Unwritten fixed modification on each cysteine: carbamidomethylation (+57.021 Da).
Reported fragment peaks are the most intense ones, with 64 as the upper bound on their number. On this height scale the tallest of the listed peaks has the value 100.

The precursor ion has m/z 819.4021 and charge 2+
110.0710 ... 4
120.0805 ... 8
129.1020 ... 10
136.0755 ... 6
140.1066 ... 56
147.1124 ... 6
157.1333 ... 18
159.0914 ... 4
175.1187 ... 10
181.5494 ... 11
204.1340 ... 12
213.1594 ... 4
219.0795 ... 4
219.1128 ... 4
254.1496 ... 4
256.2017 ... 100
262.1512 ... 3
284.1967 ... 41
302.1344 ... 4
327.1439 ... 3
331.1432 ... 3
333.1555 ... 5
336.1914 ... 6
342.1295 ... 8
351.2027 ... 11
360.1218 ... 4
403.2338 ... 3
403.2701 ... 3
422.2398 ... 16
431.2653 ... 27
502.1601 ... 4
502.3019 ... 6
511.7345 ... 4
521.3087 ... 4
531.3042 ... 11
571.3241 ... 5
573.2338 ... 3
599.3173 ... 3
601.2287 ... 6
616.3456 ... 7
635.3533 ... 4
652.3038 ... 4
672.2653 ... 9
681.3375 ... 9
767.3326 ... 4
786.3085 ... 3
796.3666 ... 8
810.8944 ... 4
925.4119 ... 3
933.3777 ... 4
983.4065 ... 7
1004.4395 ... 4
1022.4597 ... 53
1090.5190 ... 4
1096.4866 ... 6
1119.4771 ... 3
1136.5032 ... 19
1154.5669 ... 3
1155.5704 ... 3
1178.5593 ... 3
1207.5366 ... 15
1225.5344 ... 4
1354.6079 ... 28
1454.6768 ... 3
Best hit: K(prop)VFANPEDCVAFGK (prob. 0.90)
Modified residues: propionylation on K1 | Mass error: -1.4 ppm | From protein: Microsomal glutathione S-transferase 1 (MGST1, P10620) | Protein's organism: Homo sapiens
Fragment annotation: 120.08 [immonium F]; 129.10 [y1-H2O]; 147.11 [y1]; 157.13 [a1]; 204.13 [y2]; 219.11 [FA internal]; 256.20 [a2]; 284.20 [b2]; 331.14 [CVA internal]; 333.16 [FAN internal]; 342.13 [PED internal]; 351.20 [y3]; 403.27 [a3]; 422.24 [y4]; 431.27 [b3]; 502.16 [PEDC internal]; 502.30 [b4]; 511.73 [y9(2+)]; 521.31 [y5]; 599.32 [b5-NH3]; 601.23 [PEDCV internal]; 616.35 [b5]; 672.27 [PEDCVA internal]; 681.34 [y6]; 796.37 [y7]; 810.89 [precursor-NH3(2+)]; 925.41 [y8]; 1022.46 [y9]; 1119.48 [y10-NH3]; 1136.50 [y10]; 1207.54 [y11]; 1354.61 [y12]

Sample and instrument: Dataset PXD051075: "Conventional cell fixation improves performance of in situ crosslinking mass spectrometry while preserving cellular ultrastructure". Species in the dataset: Escherichia coli and Homo sapiens. The sample: strain: A549; material: cells; treatment: 4% formaldehyde fixation; dose: 1 mM labeling reagent; time: 30 min labeling; medium: Ham's F-12K with 10% FBS. Protease for the digest: trypsin. Mass spectrometer Orbitrap Eclipse, fragmentation HCD.